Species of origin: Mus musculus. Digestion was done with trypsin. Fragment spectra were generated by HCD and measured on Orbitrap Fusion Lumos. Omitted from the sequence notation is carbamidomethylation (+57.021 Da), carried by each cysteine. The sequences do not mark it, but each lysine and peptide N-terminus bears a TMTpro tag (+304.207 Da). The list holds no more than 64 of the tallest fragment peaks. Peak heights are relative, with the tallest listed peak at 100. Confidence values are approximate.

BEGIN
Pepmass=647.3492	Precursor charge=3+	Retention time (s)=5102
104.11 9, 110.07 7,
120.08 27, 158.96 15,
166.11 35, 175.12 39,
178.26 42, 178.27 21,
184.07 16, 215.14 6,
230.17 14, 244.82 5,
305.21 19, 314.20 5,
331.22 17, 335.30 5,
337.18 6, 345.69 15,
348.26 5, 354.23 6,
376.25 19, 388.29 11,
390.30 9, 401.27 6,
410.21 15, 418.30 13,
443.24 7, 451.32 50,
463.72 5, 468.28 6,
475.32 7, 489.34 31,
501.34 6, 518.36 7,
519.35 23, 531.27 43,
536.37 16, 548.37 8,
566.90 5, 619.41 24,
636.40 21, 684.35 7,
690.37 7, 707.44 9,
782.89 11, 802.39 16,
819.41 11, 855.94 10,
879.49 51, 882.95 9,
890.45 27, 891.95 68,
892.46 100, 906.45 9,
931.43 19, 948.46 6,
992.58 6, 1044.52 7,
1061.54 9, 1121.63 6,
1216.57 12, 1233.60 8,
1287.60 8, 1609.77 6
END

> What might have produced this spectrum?
ALFAGDIEEMVERR
Conf.: 0.99

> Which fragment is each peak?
[(879.49, "b6"), (531.27, "y8²⁺"), (175.12, "y1"), (166.11, "y2²⁺"), (489.34, "b2"), (120.08, "immonium F"), (636.40, "b3"), (376.25, "b1"), (931.43, "y7-NH3"), (305.21, "intact tag"), (331.22, "y2"), (802.39, "y6-NH3"), (410.21, "y6²⁺"), (345.69, "y5²⁺"), (1216.57, "y10-NH3"), (782.89, "y13²⁺"), (819.41, "y6"), (1061.54, "y8"), (707.44, "b4"), (1287.60, "y11-NH3"), (1233.60, "y10"), (443.24, "y3-NH3"), (1044.52, "y8-NH3"), (690.37, "y5"), (948.46, "y7"), (337.18, "y5-NH3²⁺"), (314.20, "y2-NH3"), (348.26, "a1")]

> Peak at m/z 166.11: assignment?
The ion y2²⁺ accounts for m/z 166.11: the last 2 residues (RR), charge 2+.

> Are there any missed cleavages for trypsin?
The sequence shows 1: after R13.